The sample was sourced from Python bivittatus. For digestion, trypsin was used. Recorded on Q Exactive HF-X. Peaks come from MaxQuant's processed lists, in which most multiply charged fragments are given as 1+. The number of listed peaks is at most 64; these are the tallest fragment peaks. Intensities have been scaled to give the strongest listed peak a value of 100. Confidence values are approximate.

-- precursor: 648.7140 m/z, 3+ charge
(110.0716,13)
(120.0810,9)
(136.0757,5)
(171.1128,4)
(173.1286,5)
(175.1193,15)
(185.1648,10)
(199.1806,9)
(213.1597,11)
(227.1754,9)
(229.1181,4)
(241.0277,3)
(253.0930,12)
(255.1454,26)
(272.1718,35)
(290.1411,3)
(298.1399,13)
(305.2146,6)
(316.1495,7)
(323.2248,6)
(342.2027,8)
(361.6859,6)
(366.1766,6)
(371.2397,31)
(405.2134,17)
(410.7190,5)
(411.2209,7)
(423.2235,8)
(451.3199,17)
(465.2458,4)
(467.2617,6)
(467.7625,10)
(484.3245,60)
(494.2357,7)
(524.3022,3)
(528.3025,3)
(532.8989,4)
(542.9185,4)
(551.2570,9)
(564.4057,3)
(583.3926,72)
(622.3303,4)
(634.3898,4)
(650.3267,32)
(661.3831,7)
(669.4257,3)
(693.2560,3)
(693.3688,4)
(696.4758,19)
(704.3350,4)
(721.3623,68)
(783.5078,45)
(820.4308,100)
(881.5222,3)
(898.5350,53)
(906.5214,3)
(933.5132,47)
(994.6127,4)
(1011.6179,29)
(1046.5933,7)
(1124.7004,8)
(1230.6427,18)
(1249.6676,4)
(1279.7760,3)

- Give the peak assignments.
  * 175.1193 = y1
* 272.1718 = y2
* 371.2397 = y3
* 484.3245 = y4
* 583.3926 = y5
* 696.4758 = y6
* 783.5078 = y7
* 898.5350 = y8
* 1011.6179 = y9
* 1124.7004 = y10
* 253.0930 = b2
* 366.1766 = b3
* 494.2357 = b4
* 551.2570 = b5
* 650.3267 = b6
* 721.3623 = b7
* 820.4308 = b8
* 410.7190 = b8^2+
* 933.5132 = b9
* 467.2617 = b9^2+
* 1046.5933 = b10
* 255.1454 = y2-17
* 704.3350 = b7-17
* 1230.6427 = b12-18
* 622.3303 = a6
* 693.3688 = a7
* 171.1128 = internal-VA
* 185.1648 = internal-VL-28
* 199.1806 = internal-LL-28
* 213.1597 = internal-VL
* 227.1754 = internal-LL
* 229.1181 = internal-LD
* 298.1399 = internal-LDS-18
* 316.1495 = internal-LDS
* 342.2027 = internal-LLD
* 110.0716 = H immonium

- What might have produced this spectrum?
  - DHLQGVAVLLDSLVLVPR: high, 99%

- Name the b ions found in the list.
  b2, b3, b4, b5, b6, b7, b8, b9 and b10.

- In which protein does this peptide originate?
  Laminin subunit beta-1 (LOC103062972, A0A9F2WH13), residues 645 to 662.

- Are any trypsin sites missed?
  No, none.

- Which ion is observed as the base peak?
  It is b8 at m/z 820.4308: the first 8 residues (DHLQGVAV), charge 1+.